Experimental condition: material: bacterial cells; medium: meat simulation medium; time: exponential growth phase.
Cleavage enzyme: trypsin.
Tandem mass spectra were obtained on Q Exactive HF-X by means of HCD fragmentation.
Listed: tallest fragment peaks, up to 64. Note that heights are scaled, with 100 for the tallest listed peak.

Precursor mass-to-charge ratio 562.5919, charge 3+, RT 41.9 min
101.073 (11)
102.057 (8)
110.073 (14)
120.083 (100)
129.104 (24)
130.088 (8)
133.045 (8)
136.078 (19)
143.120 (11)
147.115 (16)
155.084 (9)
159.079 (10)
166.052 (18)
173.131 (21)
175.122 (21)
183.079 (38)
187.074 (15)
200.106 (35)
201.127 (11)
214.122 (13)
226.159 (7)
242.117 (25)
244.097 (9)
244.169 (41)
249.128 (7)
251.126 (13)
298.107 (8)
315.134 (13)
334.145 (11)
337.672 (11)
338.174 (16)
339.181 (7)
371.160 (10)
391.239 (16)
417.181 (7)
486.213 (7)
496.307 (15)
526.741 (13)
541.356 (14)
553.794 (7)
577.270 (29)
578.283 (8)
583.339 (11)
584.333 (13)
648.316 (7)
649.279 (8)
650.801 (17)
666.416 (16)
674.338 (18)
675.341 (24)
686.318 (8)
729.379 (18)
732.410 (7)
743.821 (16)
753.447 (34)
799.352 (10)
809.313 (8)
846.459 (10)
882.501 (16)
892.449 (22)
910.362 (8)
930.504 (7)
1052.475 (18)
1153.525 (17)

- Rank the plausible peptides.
  1. AQDAFTC[+57.0215]YSNHFPK - 0.99

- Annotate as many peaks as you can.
  101.073 = Q immonium, 110.073 = H immonium, 120.083 = F immonium, 129.104 = y1-H2O, 130.088 = y1-NH3, 133.045 = C(cam) immonium, 136.078 = Y immonium, 147.115 = y1, 159.079 = int. DA-CO, 183.079 = b2-NH3, 187.074 = int. DA, 200.106 = b2, 226.159 = y2-H2O, 244.097 = int. QD, 244.169 = y2, 249.128 = int. FT, 298.107 = b3-NH3, 315.134 = b3, 334.145 = int. DAF, 391.239 = y3, 486.213 = int. SNHF, 526.741 = y8^2, 577.270 = y9^2, 650.801 = y10^2, 686.318 = y11^2, 729.379 = y6, 799.352 = y13-NH3^2, 892.449 = y7, 1052.475 = y8, 1153.525 = y9

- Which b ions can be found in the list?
  b2 and b3.

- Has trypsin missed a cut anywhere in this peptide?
  It has none.

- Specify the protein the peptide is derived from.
  Cytosine-specific methyltransferase (sau3AIM, A0A2X0R2F6, Brochothrix thermosphacta), residues 44 to 57 (other genes whose proteins hold it: 1).